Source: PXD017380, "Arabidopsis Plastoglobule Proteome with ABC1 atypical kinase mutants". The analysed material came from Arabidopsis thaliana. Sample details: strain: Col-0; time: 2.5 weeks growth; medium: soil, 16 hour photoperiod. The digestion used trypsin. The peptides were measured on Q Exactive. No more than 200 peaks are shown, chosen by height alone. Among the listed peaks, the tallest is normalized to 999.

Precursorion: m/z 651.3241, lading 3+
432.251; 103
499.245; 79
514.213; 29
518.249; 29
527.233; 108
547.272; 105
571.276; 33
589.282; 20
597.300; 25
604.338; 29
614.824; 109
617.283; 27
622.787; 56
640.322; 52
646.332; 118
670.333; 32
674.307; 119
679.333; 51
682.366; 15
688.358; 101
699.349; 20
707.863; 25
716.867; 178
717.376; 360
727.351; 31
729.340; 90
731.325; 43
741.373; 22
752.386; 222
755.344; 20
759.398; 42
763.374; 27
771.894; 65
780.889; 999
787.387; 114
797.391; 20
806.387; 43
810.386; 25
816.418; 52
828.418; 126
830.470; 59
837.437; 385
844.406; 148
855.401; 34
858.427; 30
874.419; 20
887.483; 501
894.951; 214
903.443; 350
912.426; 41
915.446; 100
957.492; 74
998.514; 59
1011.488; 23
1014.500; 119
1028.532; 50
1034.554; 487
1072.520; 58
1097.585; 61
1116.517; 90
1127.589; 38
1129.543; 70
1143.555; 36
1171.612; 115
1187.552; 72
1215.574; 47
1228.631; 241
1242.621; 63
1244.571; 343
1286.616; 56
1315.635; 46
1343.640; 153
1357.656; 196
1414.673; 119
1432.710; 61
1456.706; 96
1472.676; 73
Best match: YDIGAGFGHFGIAVDDVAK, 99%
Mods: none
Formula: C90H130N22O27
Monoisotopic mass: 1950.9476 Da
Matched intensity: 58%
Measured neutral mass: 1950.950 Da
What each peak is: 432.251 -> y_4; 547.272 -> y_5; 646.332 -> y_6; 717.376 -> y_7; 830.470 -> y_8; 887.483 -> y_9; 1034.554 -> y_10; 1171.612 -> y_11; 1228.631 -> y_12; 614.824 -> y_12²⁺; 688.358 -> y_13²⁺; 1432.710 -> y_14; 716.867 -> y_14²⁺; 752.386 -> y_15²⁺; 780.889 -> y_16²⁺; 837.437 -> y_17²⁺; 894.951 -> y_18²⁺; 903.443 -> b_18²⁺; 707.863 -> y_14-H2O²⁺; 771.894 -> y_16-H2O²⁺; 828.418 -> y_17-H2O²⁺